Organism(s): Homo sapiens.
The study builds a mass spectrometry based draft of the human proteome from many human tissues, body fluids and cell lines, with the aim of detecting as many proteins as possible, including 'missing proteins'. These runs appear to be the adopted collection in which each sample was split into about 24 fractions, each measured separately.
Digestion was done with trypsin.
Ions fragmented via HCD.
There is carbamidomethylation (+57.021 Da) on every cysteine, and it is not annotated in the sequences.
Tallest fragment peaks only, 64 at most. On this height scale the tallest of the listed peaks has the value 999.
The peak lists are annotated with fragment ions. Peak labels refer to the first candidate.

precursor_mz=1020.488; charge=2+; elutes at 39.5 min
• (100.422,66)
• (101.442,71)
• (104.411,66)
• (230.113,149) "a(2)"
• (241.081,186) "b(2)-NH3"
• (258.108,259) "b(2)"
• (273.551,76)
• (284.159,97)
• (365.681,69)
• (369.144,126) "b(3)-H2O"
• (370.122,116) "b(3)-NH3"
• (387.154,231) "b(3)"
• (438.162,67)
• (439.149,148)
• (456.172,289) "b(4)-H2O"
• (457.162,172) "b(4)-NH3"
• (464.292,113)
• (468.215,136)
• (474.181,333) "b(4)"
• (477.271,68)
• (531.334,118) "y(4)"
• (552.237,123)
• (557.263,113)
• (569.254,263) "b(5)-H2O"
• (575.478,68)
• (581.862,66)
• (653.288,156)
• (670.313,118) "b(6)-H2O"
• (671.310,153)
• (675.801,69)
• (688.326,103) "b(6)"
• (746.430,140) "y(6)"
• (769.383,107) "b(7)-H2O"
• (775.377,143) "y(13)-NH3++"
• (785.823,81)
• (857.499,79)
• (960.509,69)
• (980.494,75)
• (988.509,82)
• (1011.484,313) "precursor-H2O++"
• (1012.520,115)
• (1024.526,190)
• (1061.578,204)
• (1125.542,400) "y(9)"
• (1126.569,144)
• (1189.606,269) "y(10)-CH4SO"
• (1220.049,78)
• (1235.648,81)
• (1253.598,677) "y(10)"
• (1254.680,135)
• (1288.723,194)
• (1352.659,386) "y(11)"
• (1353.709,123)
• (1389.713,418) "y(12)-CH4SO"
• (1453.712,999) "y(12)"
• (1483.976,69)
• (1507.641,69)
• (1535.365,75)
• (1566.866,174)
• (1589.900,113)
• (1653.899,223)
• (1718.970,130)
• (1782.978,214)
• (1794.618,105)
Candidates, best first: {"QEESITVQTMM(+15.99)NTLRDK": 0.60, "QEESITVQTM(+15.99)MNTLRDK": 0.40}
Organism: Homo sapiens; Observed mass: 2038.961 Da